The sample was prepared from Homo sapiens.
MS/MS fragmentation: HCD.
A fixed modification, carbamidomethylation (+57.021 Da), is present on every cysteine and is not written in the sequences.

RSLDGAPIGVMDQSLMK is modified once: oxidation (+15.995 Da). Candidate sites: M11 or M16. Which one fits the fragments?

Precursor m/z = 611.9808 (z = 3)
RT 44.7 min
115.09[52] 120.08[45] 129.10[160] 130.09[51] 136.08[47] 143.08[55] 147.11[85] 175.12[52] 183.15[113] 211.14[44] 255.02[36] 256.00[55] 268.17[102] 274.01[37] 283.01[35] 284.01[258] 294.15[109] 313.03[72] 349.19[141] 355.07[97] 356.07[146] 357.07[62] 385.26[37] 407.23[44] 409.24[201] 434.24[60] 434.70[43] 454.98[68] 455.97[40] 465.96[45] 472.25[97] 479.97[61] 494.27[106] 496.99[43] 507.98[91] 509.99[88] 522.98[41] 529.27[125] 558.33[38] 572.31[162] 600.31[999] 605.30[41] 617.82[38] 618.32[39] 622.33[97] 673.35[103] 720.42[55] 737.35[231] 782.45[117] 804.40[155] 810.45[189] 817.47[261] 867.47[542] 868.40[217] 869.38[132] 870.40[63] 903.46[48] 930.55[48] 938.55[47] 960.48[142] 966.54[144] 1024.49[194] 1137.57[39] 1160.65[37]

It sits on M16: RSLDGAPIGVMDQSLM[+15.9949]K. It is M16, and not M11, that fits y2 at 294.15, y4 at 494.27 and y6 at 737.35.

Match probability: 0.99
Labelled peaks: y1-H2O (129.10), y1-NH3 (130.09), y1 (147.11), int(PI-CO) (183.15), int(PI) (211.14), int(PIG) (268.17), y2 (294.15), b7²⁺ (349.19), y3 (407.23), b9²⁺ (434.24), y7²⁺ (434.70), b4 (472.25), y4 (494.27), b5 (529.27), y5-CH4SO (558.33), a6 (572.31), b6 (600.31), y5-NH3 (605.30), y11²⁺ (617.82), y11²⁺ isotope (618.32), y5 (622.33), y6-CH4SO (673.35), y6 (737.35), a8 (782.45), y7-CH4SO (804.40), b8 (810.45), b9 (867.47), y7 (868.40), y8-CH4SO (903.46), a10 (938.55), y9-CH4SO (960.48), b10 (966.54), y9 (1024.49), y10 (1137.57)